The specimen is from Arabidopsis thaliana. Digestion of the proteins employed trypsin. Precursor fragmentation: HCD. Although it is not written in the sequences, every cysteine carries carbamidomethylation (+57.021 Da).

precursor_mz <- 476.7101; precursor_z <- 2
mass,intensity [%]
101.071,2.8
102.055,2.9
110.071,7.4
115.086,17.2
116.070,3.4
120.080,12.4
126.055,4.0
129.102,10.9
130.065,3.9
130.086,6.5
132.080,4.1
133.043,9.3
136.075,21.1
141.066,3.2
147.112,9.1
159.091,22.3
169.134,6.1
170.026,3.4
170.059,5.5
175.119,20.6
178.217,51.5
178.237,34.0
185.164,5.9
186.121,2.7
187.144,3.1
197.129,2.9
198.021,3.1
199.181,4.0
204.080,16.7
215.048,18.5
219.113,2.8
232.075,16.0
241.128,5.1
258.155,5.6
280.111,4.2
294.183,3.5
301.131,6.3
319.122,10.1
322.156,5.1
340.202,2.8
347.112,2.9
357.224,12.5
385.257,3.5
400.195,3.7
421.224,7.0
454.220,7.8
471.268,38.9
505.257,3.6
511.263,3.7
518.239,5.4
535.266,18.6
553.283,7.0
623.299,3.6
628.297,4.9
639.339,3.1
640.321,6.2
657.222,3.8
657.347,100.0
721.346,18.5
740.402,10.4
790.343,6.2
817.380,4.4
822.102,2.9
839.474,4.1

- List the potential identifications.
  ACWNVM[Oxidation]R
ID confidence: near certain

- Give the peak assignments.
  [(657.347, "y(5)-CH4SO"), (471.268, "y(4)-CH4SO"), (159.091, "W immonium"), (175.119, "y(1)"), (535.266, "y(4)"), (721.346, "y(5)"), (204.080, "a(2)"), (232.075, "b(2)"), (357.224, "y(3)-CH4SO"), (133.043, "C(cam) immonium"), (421.224, "y(3)"), (258.155, "y(2)-CH4SO"), (518.239, "y(4)-NH3"), (322.156, "y(2)"), (817.380, "y(6)-CH4SO")]